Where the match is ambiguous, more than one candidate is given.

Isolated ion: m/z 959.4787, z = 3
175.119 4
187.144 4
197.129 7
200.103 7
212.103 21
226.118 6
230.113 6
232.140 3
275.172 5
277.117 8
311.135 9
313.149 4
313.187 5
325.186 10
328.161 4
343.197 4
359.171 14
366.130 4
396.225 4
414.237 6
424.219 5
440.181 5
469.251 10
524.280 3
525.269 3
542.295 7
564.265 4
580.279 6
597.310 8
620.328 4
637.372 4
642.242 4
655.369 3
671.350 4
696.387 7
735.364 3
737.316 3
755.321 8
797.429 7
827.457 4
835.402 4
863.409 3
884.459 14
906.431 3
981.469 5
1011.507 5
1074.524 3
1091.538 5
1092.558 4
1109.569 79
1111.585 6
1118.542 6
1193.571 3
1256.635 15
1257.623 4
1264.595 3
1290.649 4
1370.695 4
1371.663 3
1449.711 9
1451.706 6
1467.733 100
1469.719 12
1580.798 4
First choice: LTQAQIFEYSDIPNFPQSTVQGHAGK
Chance of being right: 99%
Calculated mass: 2875.4141 Da
Precursor error: +0.1 ppm
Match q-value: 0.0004
Observed mass: 2875.414 Da
Annotation:
175.119 4 unknown
187.144 4 a2
197.129 7 b2-H2O
200.103 7 int. QA
212.103 21 int. PN
226.118 6 int. PQ
230.113 6 int. TQ
232.140 3 unknown
275.172 5 y3
277.117 8 int. FE
311.135 9 unknown
313.149 4 int. PQS
313.187 5 int. AQI
325.186 10 b3-H2O
328.161 4 int. QAQ
343.197 4 b3
359.171 14 int. PNF
366.130 4 int. YSD
396.225 4 b4-H2O
414.237 6 b4
424.219 5 unknown
440.181 5 int. FEY
469.251 10 y5
524.280 3 b5-H2O
525.269 3 b5-NH3
542.295 7 b5
564.265 4 unknown
580.279 6 y6-NH3
597.310 8 y6
620.328 4 unknown
637.372 4 b6-H2O
642.242 4 unknown
655.369 3 b6
671.350 4 unknown
696.387 7 y7
735.364 3 unknown
737.316 3 unknown
755.321 8 unknown
797.429 7 y8
827.457 4 unknown
835.402 4 unknown
863.409 3 unknown
884.459 14 y9
906.431 3 unknown
981.469 5 unknown
1011.507 5 unknown
1074.524 3 unknown
1091.538 5 unknown
1092.558 4 y11-NH3
1109.569 79 y11
1111.585 6 unknown
1118.542 6 unknown
1193.571 3 unknown
1256.635 15 y12
1257.623 4 unknown
1264.595 3 unknown
1290.649 4 unknown
1370.695 4 y13
1371.663 3 unknown
1449.711 9 y14-H2O
1451.706 6 unknown
1467.733 100 y14
1469.719 12 unknown
1580.798 4 y15

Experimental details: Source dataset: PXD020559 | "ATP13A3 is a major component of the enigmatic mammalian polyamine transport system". Sample origin: Cricetulus griseus. Conditions of this sample: strain: CHO cells; material: cells; extract: membrane fraction. Peptides were produced with trypsin as the protease. Spectrometer: Q Exactive HF. Processing: isotope clusters collapsed and converted to charge 1; other peaks left as measured.